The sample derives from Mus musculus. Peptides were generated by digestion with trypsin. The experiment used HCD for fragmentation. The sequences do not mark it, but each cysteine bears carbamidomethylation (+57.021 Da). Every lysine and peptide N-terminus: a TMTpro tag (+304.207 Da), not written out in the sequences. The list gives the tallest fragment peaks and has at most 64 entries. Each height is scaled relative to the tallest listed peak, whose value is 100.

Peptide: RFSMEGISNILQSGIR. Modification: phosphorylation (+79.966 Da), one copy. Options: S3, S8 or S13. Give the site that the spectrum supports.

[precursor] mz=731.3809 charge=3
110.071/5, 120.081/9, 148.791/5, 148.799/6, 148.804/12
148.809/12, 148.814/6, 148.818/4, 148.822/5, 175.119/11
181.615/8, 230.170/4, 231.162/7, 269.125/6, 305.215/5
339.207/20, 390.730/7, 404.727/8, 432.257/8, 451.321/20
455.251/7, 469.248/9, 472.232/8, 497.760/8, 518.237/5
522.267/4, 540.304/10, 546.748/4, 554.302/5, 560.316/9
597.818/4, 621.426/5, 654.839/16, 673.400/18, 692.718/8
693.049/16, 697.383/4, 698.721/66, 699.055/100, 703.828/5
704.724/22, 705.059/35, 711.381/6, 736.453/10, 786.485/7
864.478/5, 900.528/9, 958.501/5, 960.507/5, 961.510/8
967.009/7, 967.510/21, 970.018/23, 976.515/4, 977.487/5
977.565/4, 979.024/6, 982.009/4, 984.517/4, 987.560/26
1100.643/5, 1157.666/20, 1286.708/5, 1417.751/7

The observation of y_9 at 987.560, y_11 at 1157.666 and y_13 at 1417.751 is consistent with S3 and inconsistent with S8. y_6 at 673.400, y_9 at 987.560 and y_11 at 1157.666 will fit S3 but will not fit S13. Localized to S3: RFS(+79.97)MEGISNILQSGIR.

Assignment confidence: 99%
Ion assignments: [(120.081, "immonium F"), (175.119, "y_1"), (231.162, "b_1++"), (305.215, "tag ion"), (339.207, "b_3-H3PO4++"), (404.727, "b_4-H3PO4++"), (432.257, "y_4"), (469.248, "b_5-H3PO4++"), (497.760, "b_6-H3PO4++"), (518.237, "b_5++"), (546.748, "b_6++"), (554.302, "b_7-H3PO4++"), (560.316, "y_5"), (597.818, "b_8-H3PO4++"), (654.839, "b_9-H3PO4++"), (673.400, "y_6"), (698.721, "precursor-H3PO4+++"), (699.055, "precursor-H3PO4+++ iso1"), (703.828, "b_9++"), (711.381, "b_10-H3PO4++"), (786.485, "y_7"), (900.528, "y_8"), (987.560, "y_9"), (1100.643, "y_10"), (1157.666, "y_11"), (1286.708, "y_12"), (1417.751, "y_13")]